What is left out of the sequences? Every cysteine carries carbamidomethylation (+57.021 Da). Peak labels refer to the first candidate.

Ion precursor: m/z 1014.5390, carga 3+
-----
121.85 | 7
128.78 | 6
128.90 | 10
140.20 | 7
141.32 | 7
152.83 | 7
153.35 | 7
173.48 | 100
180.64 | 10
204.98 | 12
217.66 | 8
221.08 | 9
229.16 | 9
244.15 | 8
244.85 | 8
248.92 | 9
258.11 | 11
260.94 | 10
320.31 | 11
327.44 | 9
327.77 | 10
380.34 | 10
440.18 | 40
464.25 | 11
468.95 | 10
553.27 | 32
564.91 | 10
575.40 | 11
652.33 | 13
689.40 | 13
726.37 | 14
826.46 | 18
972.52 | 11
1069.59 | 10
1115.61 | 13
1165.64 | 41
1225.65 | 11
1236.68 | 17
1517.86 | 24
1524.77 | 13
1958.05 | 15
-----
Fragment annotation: 1165.64: y10, 440.18: b4, 553.27: b5, 1517.86: y14, 826.46: y7, 1236.68: y11, 726.37: PLEKEE internal, 1524.77: b13, 689.40: y6, 652.33: b6
Best hit: (-17.03)-QAEQLVFPLEKEEPAIAPIEHVLSGWK (0.90)
PTMs: cyclisation to pyroglutamate on the N-terminus; Calculated mass: 3040.5910 Da; Matched intensity: 37%; Bonds covered: 8 of 26; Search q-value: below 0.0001; Protein: U3 small nucleolar RNA-associated protein 14 homolog A (UTP14A, Q9BVJ6); Position in protein: 153-179; Organism: Homo sapiens; Order not fixed by the main ion series: Q1-Q4, F7-E13, P14-I16, P18-E20, V22-K27

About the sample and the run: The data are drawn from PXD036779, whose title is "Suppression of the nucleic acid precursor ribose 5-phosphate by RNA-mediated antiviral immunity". Organism(s): Homo sapiens. Recorded for this sample: strain: HEK293 (PKR suppressed); material: cells; time: 48 h after transfection; extract: GFP-Trap pull-down, tryptic digest. Digestion: trypsin. Instrument: Orbitrap Fusion.